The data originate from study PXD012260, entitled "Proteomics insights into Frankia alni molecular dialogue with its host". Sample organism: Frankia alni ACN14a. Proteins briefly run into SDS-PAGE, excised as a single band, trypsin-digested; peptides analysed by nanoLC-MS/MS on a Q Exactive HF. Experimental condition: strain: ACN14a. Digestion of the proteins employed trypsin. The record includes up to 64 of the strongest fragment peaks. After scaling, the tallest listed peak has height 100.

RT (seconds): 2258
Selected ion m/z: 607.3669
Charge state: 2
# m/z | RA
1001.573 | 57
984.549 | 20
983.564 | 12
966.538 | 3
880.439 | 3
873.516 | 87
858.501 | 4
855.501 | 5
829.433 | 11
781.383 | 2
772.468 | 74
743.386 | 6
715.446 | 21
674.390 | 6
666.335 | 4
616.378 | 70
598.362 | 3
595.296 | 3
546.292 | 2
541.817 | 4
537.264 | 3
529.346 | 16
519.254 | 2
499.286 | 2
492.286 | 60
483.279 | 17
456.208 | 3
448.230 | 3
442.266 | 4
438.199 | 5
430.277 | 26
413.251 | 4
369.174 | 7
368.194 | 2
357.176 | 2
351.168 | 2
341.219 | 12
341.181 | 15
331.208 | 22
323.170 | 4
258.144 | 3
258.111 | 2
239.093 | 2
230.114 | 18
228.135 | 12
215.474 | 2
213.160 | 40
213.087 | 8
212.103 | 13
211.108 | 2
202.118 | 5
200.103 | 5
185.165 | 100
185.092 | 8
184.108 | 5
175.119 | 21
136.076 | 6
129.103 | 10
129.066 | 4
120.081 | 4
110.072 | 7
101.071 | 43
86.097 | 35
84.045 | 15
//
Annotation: imm. Q-NH3 (84.045) | imm. L/I (86.097) | imm. Q (101.071) | y1 (175.119) | a2 (185.165) | int(QT-CO) (202.118) | int(QT-H2O) (212.103) | b2 (213.160) | int(VQ) (228.135) | int(QT) (230.114) | int(TGV) (258.144) | y3 (331.208) | b3 (341.219) | y4-NH3 (413.251) | y4 (430.277) | b4 (442.266) | y10-H2O^2+ (492.286) | b5 (499.286) | y5 (529.346) | y11-H2O^2+ (541.817) | b6 (598.362) | y6 (616.378) | y7 (715.446) | y8 (772.468) | y9-H2O (855.501) | y9 (873.516) | y10-H2O (983.564) | y10-NH3 (984.549) | y10 (1001.573)
Leading candidate: LVQTGVSVVGVR (confidence 99%)
Modified residues: none
Molecular formula: C53H96N16O16
Error: +0.2 ppm
Bonds covered: 9 of 11
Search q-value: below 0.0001
Protein: Band 7 domain-containing protein (FRAAL0512, Q0RTB4)
Position in protein: 156-167
Order not fixed by the main ion series: L1-V2, G10-V11